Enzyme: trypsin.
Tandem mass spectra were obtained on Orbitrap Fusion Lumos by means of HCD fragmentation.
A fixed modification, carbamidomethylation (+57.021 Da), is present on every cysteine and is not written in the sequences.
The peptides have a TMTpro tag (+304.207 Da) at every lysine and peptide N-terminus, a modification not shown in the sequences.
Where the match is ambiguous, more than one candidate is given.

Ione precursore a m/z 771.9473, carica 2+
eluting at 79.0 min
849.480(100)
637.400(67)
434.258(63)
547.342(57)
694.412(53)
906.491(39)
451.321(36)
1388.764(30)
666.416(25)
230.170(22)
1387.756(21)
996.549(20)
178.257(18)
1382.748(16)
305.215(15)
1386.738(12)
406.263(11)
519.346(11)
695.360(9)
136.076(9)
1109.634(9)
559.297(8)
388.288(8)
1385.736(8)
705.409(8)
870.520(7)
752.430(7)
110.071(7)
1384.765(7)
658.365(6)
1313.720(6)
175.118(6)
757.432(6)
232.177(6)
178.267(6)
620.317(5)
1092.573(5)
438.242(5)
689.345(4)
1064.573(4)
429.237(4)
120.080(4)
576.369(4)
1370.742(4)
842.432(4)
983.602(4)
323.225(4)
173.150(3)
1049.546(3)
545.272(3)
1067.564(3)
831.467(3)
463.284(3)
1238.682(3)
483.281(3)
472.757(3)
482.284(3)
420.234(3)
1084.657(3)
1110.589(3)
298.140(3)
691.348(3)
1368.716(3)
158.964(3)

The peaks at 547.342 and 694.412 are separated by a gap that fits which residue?
They sit 147.070 apart, and that matches phenylalanine (F) (residue mass 147.068).

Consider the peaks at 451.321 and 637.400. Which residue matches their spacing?
Gap 186.079: tryptophan (W), residue mass 186.079.

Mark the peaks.
451.32 is y1 +K; 637.40 is y2 +W; 752.43 is y3 +D; 849.48 is y4 +P; 996.55 is y5 +F; 1109.63 is y6 +L; 434.26 is b1 +E; 547.34 is b2 +L; 694.41 is b3 +F; 906.49 is b5 +PD; 1092.57 is b6 +W; 831.47 is y4-H2O; 406.26 is a1; 519.35 is a2; 666.42 is a3; 1064.57 is a6; 120.08 is imm F; 305.22 is tag ion

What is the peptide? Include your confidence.
ELFPDWK 99%

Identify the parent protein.
Electron transfer flavoprotein-ubiquinone oxidoreductase, mitochondrial (Etfdh, Q921G7), residues 125 to 131.

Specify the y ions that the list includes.
y1, y2, y3, y4, y5 and y6.